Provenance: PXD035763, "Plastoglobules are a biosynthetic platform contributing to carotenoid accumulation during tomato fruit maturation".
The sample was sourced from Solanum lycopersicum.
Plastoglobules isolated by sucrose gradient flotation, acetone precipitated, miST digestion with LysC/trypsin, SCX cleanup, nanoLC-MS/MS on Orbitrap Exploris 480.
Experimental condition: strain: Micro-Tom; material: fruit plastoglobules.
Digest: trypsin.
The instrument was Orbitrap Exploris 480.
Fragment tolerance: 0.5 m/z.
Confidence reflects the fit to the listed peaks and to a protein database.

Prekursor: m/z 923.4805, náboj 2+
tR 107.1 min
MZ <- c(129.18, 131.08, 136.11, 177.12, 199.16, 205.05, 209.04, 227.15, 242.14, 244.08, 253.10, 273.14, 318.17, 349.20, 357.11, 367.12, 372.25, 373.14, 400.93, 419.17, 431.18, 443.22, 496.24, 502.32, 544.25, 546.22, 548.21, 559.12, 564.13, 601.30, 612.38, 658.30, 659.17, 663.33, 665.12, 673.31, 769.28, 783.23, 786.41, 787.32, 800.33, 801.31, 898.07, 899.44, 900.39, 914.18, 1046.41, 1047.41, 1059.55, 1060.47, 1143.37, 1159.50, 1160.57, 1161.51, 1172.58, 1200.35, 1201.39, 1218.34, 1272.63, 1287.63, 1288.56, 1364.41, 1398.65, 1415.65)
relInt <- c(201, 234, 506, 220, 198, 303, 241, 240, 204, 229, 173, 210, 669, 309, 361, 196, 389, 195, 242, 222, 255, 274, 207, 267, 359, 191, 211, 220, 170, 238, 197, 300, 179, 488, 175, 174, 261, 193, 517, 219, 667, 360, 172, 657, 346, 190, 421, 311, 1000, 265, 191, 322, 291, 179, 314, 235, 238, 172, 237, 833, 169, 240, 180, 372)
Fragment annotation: 177.12 a2; 205.05 b2; 318.17 b3; 372.25 y4; 431.18 b4; 443.22 y5; 544.25 y6; 658.30 y7; 769.28 y8-NH3 or b7-H2O; 786.41 y8; 899.44 y9; 900.39 y9 isotope; 1059.55 y10; 1172.58 y11; 1287.63 y12; 1288.56 y12 isotope; 1398.65 y13-NH3; 1415.65 y13
Candidates, best first:
* GFILQDIC(cam)IQNTAGPAK, probability 0.98
Mods: carbamidomethylation on C8 | Calculated monoisotopic mass: 1844.9455 Da | Mass error: +0.5 ppm | Cleavages seen: 12 of 16 | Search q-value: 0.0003 | Measured neutral mass: 1844.946 Da